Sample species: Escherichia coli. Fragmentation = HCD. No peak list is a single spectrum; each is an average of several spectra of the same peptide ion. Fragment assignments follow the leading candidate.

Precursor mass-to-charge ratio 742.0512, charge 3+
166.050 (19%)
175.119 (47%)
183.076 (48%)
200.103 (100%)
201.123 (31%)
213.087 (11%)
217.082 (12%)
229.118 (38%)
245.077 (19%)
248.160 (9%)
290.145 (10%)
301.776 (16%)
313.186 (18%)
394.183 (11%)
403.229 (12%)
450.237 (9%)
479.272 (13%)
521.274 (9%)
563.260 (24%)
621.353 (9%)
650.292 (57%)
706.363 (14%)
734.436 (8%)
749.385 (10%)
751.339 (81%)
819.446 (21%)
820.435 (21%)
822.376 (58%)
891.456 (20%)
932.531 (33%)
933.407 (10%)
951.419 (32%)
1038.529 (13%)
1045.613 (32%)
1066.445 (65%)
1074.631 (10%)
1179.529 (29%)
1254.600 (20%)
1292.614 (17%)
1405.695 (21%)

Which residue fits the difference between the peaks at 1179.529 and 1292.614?
Peak-to-peak difference 113.085; matches leucine or isoleucine (L/I), residue mass 113.084.

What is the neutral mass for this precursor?
M = (m/z − 1.00728) × 3 = 2223.132 Da.

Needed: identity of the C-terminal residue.
R (arginine).

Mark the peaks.
y1 = 175.12; b2-NH3 = 183.08; b2 = 200.10; int(LD-CO) = 201.12; int(DE-CO) = 217.08; int(LD) = 229.12; int(DE) = 245.08; y2 = 290.15; b3 = 313.19; int(ANAH) = 394.18; y3 = 403.23; y4 = 563.26; y5 = 650.29; b7 = 706.36; y6 = 751.34; b8 = 819.45; y7 = 822.38; b9 = 932.53; y8-H2O = 933.41; y8 = 951.42; b10 = 1045.61; y9 = 1066.45; y10 = 1179.53; y11 = 1292.61; y12 = 1405.70

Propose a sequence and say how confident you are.
AQLANAHILLLDEATSC[Carbamidomethyl]LDR (confidence 99%)